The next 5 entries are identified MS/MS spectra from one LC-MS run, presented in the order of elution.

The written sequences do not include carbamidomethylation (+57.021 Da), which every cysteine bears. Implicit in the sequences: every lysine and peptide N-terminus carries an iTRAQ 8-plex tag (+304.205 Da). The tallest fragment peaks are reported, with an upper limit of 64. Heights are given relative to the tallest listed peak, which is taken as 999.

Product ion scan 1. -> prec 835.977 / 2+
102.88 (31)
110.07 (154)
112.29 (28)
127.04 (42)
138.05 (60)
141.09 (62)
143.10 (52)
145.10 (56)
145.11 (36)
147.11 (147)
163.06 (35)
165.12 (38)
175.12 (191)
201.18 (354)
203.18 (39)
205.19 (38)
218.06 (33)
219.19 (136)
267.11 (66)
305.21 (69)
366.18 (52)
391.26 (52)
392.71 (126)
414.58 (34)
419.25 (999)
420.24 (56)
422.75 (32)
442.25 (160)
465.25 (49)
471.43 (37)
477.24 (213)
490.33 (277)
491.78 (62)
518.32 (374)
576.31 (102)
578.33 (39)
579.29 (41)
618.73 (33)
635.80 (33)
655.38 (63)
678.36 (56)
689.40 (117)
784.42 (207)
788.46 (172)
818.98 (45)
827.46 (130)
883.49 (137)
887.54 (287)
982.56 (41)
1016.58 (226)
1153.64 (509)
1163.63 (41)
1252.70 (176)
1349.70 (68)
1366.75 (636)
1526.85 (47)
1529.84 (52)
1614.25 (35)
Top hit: NVHEVVLVGGSTR, 0.99
PTMs: only the fixed ones
Intensity explained: 63%
Measured neutral mass: 1669.939 Da
Residues whose order the peaks leave open: G9-T12
Annotated peaks:
102.88 (31) ?
110.07 (154) immonium H
112.29 (28) ?
127.04 (42) ?
138.05 (60) ?
141.09 (62) ?
143.10 (52) ?
145.10 (56) ?
145.11 (36) ?
147.11 (147) ?
163.06 (35) ?
165.12 (38) ?
175.12 (191) y1+
201.18 (354) ?
203.18 (39) ?
205.19 (38) ?
218.06 (33) ?
219.19 (136) ?
267.11 (66) internal-HE
305.21 (69) tag ion
366.18 (52) internal-VHE
391.26 (52) a1+
392.71 (126) ?
414.58 (34) ?
419.25 (999) b1+
420.24 (56) ?
422.75 (32) ?
442.25 (160) ?
465.25 (49) internal-VHEV
471.43 (37) ?
477.24 (213) y5+
490.33 (277) a2+
491.78 (62) b6++
518.32 (374) b2+
576.31 (102) y6+
578.33 (39) ?
579.29 (41) ?
618.73 (33) ?
635.80 (33) ?
655.38 (63) b3+
678.36 (56) ?
689.40 (117) y7+
784.42 (207) b4+
788.46 (172) y8+
818.98 (45) ?
827.46 (130) precursor-NH3++
883.49 (137) b5+
887.54 (287) y9+
982.56 (41) b6+
1016.58 (226) y10+
1153.64 (509) y11+
1163.63 (41) ?
1252.70 (176) y12+
1349.70 (68) ?
1366.75 (636) ?
1526.85 (47) ?
1529.84 (52) ?
1614.25 (35) ?

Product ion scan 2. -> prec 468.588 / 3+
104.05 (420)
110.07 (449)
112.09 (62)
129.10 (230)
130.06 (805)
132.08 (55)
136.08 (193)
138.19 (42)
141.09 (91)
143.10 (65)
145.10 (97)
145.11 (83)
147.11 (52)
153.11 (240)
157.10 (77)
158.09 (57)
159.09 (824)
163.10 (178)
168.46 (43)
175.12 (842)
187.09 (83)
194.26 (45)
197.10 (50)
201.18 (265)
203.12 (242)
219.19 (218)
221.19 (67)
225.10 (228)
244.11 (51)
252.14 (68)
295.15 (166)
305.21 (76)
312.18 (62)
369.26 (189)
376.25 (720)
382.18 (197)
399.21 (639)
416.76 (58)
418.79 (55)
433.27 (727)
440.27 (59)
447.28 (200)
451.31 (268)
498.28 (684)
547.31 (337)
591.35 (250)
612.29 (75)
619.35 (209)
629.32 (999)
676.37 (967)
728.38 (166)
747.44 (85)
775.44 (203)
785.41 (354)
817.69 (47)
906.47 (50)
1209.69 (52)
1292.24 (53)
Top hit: AGWGVMVSHR, 0.99
PTMs: only the fixed ones
Intensity explained: 70%
Measured neutral mass: 1402.742 Da
Residues whose order the peaks leave open: none
Annotated peaks:
104.05 (420) immonium M
110.07 (449) immonium H
112.09 (62) immonium R-NH3
129.10 (230) internal-GV-CO
130.06 (805) ?
132.08 (55) ?
136.08 (193) ?
138.19 (42) ?
141.09 (91) ?
143.10 (65) ?
145.10 (97) ?
145.11 (83) ?
147.11 (52) ?
153.11 (240) ?
157.10 (77) internal-GV
158.09 (57) y1-NH3+
159.09 (824) immonium W
163.10 (178) ?
168.46 (43) ?
175.12 (842) y1+
187.09 (83) ?
194.26 (45) ?
197.10 (50) internal-SH-CO
201.18 (265) ?
203.12 (242) ?
219.19 (218) ?
221.19 (67) ?
225.10 (228) internal-SH
244.11 (51) internal-GW
252.14 (68) ?
295.15 (166) y2-NH3+
305.21 (76) tag ion
312.18 (62) y2+
369.26 (189) ?
376.25 (720) b1+
382.18 (197) y3-NH3+
399.21 (639) y3+
416.76 (58) ?
418.79 (55) ?
433.27 (727) b2+
440.27 (59) ?
447.28 (200) ?
451.31 (268) ?
498.28 (684) y4+
547.31 (337) ?
591.35 (250) a3+
612.29 (75) y5-NH3+
619.35 (209) b3+
629.32 (999) y5+
676.37 (967) b4+
728.38 (166) y6+
747.44 (85) a5+
775.44 (203) b5+
785.41 (354) y7+
817.69 (47) ?
906.47 (50) b6+
1209.69 (52) ?
1292.24 (53) ?

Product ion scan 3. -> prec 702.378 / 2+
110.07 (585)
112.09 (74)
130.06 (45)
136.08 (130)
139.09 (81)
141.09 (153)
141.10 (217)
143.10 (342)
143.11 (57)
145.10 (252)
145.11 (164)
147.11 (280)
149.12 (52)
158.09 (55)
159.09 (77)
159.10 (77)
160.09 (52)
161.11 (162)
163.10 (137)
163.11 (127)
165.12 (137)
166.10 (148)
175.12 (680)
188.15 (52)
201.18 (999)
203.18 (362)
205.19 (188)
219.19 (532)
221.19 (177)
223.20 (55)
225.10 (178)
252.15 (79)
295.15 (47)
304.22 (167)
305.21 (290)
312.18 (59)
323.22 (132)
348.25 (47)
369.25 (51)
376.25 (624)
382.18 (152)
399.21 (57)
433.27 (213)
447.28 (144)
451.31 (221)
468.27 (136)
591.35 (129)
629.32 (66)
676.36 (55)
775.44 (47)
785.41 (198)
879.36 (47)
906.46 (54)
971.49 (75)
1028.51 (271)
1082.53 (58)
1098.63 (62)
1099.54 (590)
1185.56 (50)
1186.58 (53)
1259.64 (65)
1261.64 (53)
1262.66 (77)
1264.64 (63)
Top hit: AGWGVMVSHR, 0.99
PTMs: only the fixed ones
Intensity explained: 32%
Measured neutral mass: 1402.741 Da
Residues whose order the peaks leave open: none
Annotated peaks:
110.07 (585) immonium H
112.09 (74) immonium R-NH3
130.06 (45) ?
136.08 (130) ?
139.09 (81) ?
141.09 (153) ?
141.10 (217) ?
143.10 (342) ?
143.11 (57) ?
145.10 (252) ?
145.11 (164) ?
147.11 (280) ?
149.12 (52) ?
158.09 (55) y1-NH3+
159.09 (77) immonium W
159.10 (77) ?
160.09 (52) ?
161.11 (162) ?
163.10 (137) ?
163.11 (127) ?
165.12 (137) ?
166.10 (148) ?
175.12 (680) y1+
188.15 (52) ?
201.18 (999) ?
203.18 (362) ?
205.19 (188) ?
219.19 (532) ?
221.19 (177) ?
223.20 (55) ?
225.10 (178) ?
252.15 (79) ?
295.15 (47) y2-NH3+
304.22 (167) ?
305.21 (290) ?
312.18 (59) y2+
323.22 (132) ?
348.25 (47) a1+
369.25 (51) ?
376.25 (624) b1+
382.18 (152) y3-NH3+
399.21 (57) y3+
433.27 (213) b2+
447.28 (144) ?
451.31 (221) ?
468.27 (136) ?
591.35 (129) a3+
629.32 (66) y5+
676.36 (55) b4+
775.44 (47) b5+
785.41 (198) y7+
879.36 (47) ?
906.46 (54) b6+
971.49 (75) y8+
1028.51 (271) y9+
1082.53 (58) ?
1098.63 (62) ?
1099.54 (590) ?
1185.56 (50) ?
1186.58 (53) ?
1259.64 (65) ?
1261.64 (53) ?
1262.66 (77) ?
1264.64 (63) ?

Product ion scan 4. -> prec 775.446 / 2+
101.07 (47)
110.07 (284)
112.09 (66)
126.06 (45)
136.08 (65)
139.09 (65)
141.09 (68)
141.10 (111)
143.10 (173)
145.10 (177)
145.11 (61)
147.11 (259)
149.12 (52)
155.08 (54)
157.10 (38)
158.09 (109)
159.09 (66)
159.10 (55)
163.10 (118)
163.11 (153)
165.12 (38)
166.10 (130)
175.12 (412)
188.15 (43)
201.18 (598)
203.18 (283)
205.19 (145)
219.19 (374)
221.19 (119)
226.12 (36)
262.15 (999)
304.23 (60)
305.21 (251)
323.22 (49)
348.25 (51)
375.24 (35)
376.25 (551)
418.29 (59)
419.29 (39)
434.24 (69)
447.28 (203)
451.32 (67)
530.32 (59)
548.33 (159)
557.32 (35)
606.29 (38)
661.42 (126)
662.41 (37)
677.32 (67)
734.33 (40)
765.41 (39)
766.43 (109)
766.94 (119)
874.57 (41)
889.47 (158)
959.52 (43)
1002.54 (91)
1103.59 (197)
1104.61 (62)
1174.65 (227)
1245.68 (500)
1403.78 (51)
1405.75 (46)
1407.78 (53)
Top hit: AATIIVATGADSR, 0.90
PTMs: only the fixed ones
Intensity explained: 45%
Measured neutral mass: 1548.877 Da
Residues whose order the peaks leave open: I5-V6, T8-D11
Annotated peaks:
101.07 (47) ?
110.07 (284) ?
112.09 (66) immonium R-NH3
126.06 (45) ?
136.08 (65) ?
139.09 (65) ?
141.09 (68) ?
141.10 (111) ?
143.10 (173) ?
145.10 (177) ?
145.11 (61) ?
147.11 (259) ?
149.12 (52) ?
155.08 (54) ?
157.10 (38) ?
158.09 (109) y1-NH3+
159.09 (66) ?
159.10 (55) ?
163.10 (118) ?
163.11 (153) ?
165.12 (38) ?
166.10 (130) ?
175.12 (412) y1+
188.15 (43) ?
201.18 (598) ?
203.18 (283) ?
205.19 (145) ?
219.19 (374) ?
221.19 (119) ?
226.12 (36) ?
262.15 (999) y2+
304.23 (60) ?
305.21 (251) tag ion
323.22 (49) ?
348.25 (51) a1+
375.24 (35) ?
376.25 (551) b1+
418.29 (59) ?
419.29 (39) a2+
434.24 (69) ?
447.28 (203) b2+
451.32 (67) ?
530.32 (59) b3-H2O+
548.33 (159) b3+
557.32 (35) ?
606.29 (38) y6+
661.42 (126) b4+
662.41 (37) ?
677.32 (67) y7+
734.33 (40) ?
765.41 (39) ?
766.43 (109) precursor-H2O++
766.94 (119) precursor-NH3++
874.57 (41) ?
889.47 (158) y9+
959.52 (43) ?
1002.54 (91) y10+
1103.59 (197) y11+
1104.61 (62) ?
1174.65 (227) y12+
1245.68 (500) ?
1403.78 (51) ?
1405.75 (46) ?
1407.78 (53) ?

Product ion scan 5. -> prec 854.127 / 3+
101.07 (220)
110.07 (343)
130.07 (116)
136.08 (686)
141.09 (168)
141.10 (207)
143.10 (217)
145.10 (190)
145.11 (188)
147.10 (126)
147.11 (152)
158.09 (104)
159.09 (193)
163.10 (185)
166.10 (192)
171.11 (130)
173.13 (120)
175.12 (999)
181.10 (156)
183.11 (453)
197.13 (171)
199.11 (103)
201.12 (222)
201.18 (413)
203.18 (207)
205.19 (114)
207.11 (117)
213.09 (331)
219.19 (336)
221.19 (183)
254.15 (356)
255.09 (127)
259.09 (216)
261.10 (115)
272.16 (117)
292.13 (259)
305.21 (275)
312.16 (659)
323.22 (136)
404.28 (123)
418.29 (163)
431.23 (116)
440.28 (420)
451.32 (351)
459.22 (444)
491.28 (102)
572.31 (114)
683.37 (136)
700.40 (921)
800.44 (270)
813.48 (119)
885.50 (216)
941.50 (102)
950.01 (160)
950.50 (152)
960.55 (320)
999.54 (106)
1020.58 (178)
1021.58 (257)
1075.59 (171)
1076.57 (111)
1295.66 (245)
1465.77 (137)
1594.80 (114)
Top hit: LSAYQVEGIGYDFIPTVLDR, 0.90
PTMs: only the fixed ones
Intensity explained: 30%
Measured neutral mass: 2559.359 Da
Residues whose order the peaks leave open: S2-V6, G8-I9, G10-Y11, P15-D19
Annotated peaks:
101.07 (220) immonium Q
110.07 (343) ?
130.07 (116) ?
136.08 (686) immonium Y
141.09 (168) ?
141.10 (207) ?
143.10 (217) ?
145.10 (190) ?
145.11 (188) ?
147.10 (126) ?
147.11 (152) ?
158.09 (104) y1-NH3+
159.09 (193) ?
163.10 (185) ?
166.10 (192) ?
171.11 (130) ?
173.13 (120) ?
175.12 (999) y1+
181.10 (156) ?
183.11 (453) ?
197.13 (171) ?
199.11 (103) ?
201.12 (222) ?
201.18 (413) ?
203.18 (207) ?
205.19 (114) ?
207.11 (117) ?
213.09 (331) ?
219.19 (336) ?
221.19 (183) ?
254.15 (356) ?
255.09 (127) ?
259.09 (216) ?
261.10 (115) ?
272.16 (117) ?
292.13 (259) ?
305.21 (275) tag ion
312.16 (659) ?
323.22 (136) ?
404.28 (123) ?
418.29 (163) b1+
431.23 (116) ?
440.28 (420) ?
451.32 (351) ?
459.22 (444) ?
491.28 (102) ?
572.31 (114) ?
683.37 (136) y6-NH3+
700.40 (921) y6+
800.44 (270) ?
813.48 (119) y7+
885.50 (216) ?
941.50 (102) ?
950.01 (160) ?
950.50 (152) ?
960.55 (320) y8+
999.54 (106) ?
1020.58 (178) ?
1021.58 (257) ?
1075.59 (171) y9+
1076.57 (111) ?
1295.66 (245) y11+
1465.77 (137) y13+
1594.80 (114) y14+

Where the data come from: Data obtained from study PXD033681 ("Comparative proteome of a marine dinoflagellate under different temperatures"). The specimen is from Prorocentrum donghaiense. Trizol protein extraction, reduction/alkylation, trypsin digestion, C18 desalting, iTRAQ 8-plex labelling, high-pH reversed-phase fractionation, nano-LC-MS/MS on a Q Exactive. Sample details: material: cells; medium: K medium in filtered seawater (30 psu); itraq mix: 19, 22, 25 and 28 °C, two biological replicates each. Digestion was done with trypsin. The spectra come from Q Exactive, and fragmentation was by HCD.